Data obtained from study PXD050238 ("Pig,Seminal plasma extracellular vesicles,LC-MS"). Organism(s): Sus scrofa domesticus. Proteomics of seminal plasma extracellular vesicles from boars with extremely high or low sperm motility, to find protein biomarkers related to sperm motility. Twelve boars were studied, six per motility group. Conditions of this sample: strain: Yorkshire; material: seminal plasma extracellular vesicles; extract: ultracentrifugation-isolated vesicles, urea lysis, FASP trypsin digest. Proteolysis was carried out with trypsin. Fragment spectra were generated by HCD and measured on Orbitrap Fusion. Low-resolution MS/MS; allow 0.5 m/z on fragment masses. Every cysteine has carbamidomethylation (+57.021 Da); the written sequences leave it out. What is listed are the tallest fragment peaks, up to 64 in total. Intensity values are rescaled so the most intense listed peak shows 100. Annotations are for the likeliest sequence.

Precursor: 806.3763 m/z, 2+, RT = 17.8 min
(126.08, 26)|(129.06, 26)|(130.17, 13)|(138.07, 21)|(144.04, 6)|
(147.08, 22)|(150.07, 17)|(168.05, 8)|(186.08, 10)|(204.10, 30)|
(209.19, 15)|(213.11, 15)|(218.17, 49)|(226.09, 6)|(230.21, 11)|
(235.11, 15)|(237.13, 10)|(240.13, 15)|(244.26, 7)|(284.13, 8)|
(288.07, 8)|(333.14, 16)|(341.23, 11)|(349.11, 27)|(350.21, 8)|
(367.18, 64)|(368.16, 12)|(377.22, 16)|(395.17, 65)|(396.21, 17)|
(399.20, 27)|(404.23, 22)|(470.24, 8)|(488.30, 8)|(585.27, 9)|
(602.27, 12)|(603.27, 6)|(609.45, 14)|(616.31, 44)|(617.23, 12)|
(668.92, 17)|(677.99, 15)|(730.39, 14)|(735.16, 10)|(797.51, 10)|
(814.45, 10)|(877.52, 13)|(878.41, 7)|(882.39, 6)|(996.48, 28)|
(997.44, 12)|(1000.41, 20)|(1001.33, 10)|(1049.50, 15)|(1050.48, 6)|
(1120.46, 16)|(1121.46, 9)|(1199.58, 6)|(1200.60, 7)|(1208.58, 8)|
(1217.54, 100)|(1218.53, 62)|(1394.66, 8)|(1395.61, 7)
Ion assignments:
129.06 y1-H2O
147.08 y1
218.17 y2
230.21 a3
240.13 b3-H2O
333.14 y3
367.18 a4
377.22 b4-H2O
395.17 b4
396.21 b4 13C
404.23 y4
602.27 b7-H2O
609.45 y12 2+
616.31 y6
617.23 y6 13C
668.92 y13-H2O 2+
677.99 y13 2+
730.39 y7
797.51 precursor-H2O 2+
877.52 y8
878.41 y8 13C
882.39 b9
996.48 b10
997.44 b10 13C
1049.50 y10
1050.48 y10 13C
1120.46 y11
1121.46 y11 13C
1199.58 y12-H2O
1200.60 y12-NH3
1208.58 b12
1217.54 y12
1218.53 y12 13C
1394.66 b14
1395.61 b14 13C
Interpretation: GTVHPAGDFNPDADAK, 0.99
Modified residues: none; Elemental formula: C69H102N20O25; Error: +3.4 ppm; Cleavages seen: 11 of 15; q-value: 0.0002; Precursor neutral mass: 1610.738 Da; Order taken from the database: G1-V3, G7-D8, P11-D12